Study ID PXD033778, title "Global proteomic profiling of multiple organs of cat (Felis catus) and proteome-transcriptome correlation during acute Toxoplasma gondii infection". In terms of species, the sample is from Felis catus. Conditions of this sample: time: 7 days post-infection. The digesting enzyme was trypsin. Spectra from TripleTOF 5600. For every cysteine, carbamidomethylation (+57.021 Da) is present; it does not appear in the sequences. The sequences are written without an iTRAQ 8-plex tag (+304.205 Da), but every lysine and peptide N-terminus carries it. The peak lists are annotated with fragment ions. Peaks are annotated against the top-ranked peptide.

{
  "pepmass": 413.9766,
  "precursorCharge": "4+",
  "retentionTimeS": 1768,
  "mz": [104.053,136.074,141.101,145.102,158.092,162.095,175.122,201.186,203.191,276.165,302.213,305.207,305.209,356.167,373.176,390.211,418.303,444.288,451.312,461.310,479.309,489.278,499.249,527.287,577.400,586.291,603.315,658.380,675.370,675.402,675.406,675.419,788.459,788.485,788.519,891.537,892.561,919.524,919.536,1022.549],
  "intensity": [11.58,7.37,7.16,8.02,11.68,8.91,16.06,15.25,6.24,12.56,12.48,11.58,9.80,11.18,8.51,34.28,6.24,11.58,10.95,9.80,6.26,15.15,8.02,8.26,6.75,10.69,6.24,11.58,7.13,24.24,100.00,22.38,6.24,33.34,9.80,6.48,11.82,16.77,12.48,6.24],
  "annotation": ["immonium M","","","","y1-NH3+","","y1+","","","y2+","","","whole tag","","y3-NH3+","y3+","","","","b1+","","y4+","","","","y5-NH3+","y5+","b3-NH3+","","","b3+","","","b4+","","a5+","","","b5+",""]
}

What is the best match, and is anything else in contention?
RVDLMMNVNTR (firm)

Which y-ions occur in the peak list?
y1, y2, y3, y4 and y5.

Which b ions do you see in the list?
b1, b3, b4 and b5.